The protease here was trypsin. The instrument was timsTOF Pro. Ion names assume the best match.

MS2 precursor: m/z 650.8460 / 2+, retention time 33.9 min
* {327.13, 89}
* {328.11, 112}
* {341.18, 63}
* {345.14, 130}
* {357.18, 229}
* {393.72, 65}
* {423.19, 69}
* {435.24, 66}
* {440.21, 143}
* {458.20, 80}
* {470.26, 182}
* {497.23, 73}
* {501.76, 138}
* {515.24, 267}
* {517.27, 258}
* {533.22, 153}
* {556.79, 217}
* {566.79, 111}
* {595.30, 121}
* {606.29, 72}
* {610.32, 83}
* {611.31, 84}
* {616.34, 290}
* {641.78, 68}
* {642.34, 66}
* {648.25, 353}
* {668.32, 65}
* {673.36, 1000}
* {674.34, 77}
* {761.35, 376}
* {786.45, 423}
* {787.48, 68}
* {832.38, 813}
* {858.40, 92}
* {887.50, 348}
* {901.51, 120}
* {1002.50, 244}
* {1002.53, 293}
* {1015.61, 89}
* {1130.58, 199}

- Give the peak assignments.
  327.13 internal QDT-H2O | 345.14 internal QDT | 393.72 y7^2 | 435.24 y8-H2O^2 | 497.23 b5-H2O | 501.76 y9^2 | 515.24 b5 | 517.27 y4 | 556.79 y10-H2O^2 | 610.32 b6-H2O | 611.31 b6-NH3 | 616.34 y5 | 642.34 precursor-NH3^2 | 668.32 b7-NH3 | 673.36 y6 | 786.45 y7 | 887.50 y8 | 1002.53 y9 | 1130.58 y10

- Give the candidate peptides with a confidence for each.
  AVQDTLGVLNDR
P(correct): 0.99
Alternative assignments: none close
Probably mixed in: ADIGIALDGDADR (2+, m/z 651.32): 357.18 b4 | 470.26 b5 | 648.25 y6 | 832.38 y8